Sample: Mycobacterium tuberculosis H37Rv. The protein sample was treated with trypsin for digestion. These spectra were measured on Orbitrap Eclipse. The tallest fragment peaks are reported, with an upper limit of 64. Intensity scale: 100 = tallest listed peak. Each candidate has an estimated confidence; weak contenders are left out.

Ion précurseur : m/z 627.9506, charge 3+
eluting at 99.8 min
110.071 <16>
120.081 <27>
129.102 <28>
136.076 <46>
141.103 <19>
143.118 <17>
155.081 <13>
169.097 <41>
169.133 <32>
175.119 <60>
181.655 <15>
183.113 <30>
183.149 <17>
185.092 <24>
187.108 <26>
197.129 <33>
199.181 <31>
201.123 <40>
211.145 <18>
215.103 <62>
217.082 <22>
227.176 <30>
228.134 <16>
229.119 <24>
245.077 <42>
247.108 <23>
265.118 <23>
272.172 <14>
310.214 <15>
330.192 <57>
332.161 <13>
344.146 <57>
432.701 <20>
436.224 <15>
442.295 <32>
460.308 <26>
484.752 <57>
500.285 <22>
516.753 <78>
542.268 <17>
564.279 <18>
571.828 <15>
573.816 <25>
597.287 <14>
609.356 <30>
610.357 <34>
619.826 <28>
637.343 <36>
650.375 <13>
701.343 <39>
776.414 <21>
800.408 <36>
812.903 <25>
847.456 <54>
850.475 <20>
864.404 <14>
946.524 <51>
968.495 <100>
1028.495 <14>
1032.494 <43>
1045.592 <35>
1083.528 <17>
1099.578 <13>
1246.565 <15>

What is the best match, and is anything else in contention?
VDEVEYDPAYHELM(ox)R
Posterior probability: 99%

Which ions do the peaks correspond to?
- imm. H, 110.071
- imm. Y, 136.076
- y1, 175.119
- a2, 187.108
- b2, 215.103
- internal PAY, 332.161
- b3, 344.146
- y6^2+, 432.701
- y8-64^2+, 484.752
- y4-64, 500.285
- y8^2+, 516.753
- y4, 564.279
- y5-64, 637.343
- y5, 701.343
- y6-64, 800.408
- y6, 864.404
- y8-64, 968.495
- y8, 1032.494
- y9-64, 1083.528
Likely co-fragmented peptide: LPVVASVTNLDK, 2+, precursor 628.37. Ions: b2 211.145, b3 310.214, y7 776.414, y8 847.456, y9 946.524, y10 1045.592